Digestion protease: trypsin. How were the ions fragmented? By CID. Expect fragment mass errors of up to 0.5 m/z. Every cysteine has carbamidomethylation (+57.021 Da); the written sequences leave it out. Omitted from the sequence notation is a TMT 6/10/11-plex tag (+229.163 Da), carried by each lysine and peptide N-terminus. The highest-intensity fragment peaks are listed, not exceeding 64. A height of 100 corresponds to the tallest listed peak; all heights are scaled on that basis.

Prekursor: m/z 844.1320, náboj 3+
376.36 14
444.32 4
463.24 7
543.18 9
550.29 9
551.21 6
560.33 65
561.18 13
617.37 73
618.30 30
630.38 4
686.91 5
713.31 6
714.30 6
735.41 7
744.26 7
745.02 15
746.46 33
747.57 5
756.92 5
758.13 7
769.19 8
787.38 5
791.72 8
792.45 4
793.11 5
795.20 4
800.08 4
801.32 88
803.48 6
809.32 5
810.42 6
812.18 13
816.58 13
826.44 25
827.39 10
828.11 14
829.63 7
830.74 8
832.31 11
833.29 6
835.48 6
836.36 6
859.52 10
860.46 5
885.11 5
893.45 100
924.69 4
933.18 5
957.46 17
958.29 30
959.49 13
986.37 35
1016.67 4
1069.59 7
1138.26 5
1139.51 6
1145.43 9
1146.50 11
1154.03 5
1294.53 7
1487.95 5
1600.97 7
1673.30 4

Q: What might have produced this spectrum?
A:
#1 TIVTEDAGEGGLDLAIEGPSK	99%

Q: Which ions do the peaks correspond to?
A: [(376.36, "y1"), (444.32, "b2"), (463.24, "y2"), (543.18, "b3 or y3-NH3"), (560.33, "y3"), (561.18, "y3 M+1"), (617.37, "y4"), (618.30, "y4 M+1"), (630.38, "b11++"), (686.91, "b12++"), (735.41, "b13-H2O++"), (744.26, "b13++"), (746.46, "y5"), (747.57, "y5 M+1"), (758.13, "y13++"), (801.32, "b14++"), (859.52, "y6"), (893.45, "b16++"), (957.46, "b17++"), (986.37, "b18++"), (1016.67, "b8"), (1145.43, "b9")]

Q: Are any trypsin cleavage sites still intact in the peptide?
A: It has none.

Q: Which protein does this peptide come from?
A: Filamin-B (FLNB, O75369), residues 1843 to 1863.